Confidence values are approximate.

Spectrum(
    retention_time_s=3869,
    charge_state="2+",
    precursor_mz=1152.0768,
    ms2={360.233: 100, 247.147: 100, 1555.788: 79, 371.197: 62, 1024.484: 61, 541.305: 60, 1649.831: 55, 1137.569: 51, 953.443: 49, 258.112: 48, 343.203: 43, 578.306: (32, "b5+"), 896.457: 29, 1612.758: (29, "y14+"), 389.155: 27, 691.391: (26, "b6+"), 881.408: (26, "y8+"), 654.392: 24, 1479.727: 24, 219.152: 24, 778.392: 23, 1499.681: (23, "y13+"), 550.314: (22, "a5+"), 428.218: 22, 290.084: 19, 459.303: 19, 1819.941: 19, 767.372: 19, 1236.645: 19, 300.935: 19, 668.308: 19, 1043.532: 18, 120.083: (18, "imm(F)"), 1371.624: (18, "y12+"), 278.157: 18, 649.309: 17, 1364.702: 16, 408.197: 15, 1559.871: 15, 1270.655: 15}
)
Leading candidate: IGPFYILQDDFLTSSESNTR
Estimated confidence: very likely, 90%
PTMs: none
Theoretical neutral mass: 2302.1117 Da
Error: +11.9 ppm
Matched intensity: 15%
Backbone bonds with an ion: 5 of 19
Residues the ladder does not order: I1-Y5, D9-L12, T13-R20
Probable co-eluting peptide: AADIIGIGLDQVIAGEVNSEYR, 2+, precursor 1152.11. Ions: 258.112 [b3+] | 371.197 [b4+] | 541.305 [b6+] | 654.392 [b7+] | 668.308 [y5+] | 953.443 [y8+] | 1024.484 [y9+] | 1137.569 [y10+] | 1236.645 [y11+] | 1364.702 [y12+] | 1479.727 [y13+] | 1649.831 [y15+] | 1819.941 [y17+]

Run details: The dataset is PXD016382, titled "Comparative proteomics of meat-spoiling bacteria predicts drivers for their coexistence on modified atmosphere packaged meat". The sample: material: bacterial cells; medium: meat simulation medium; time: exponential growth phase. Digestion was done with trypsin. MS2 spectra: HCD, acquired on Q Exactive HF-X.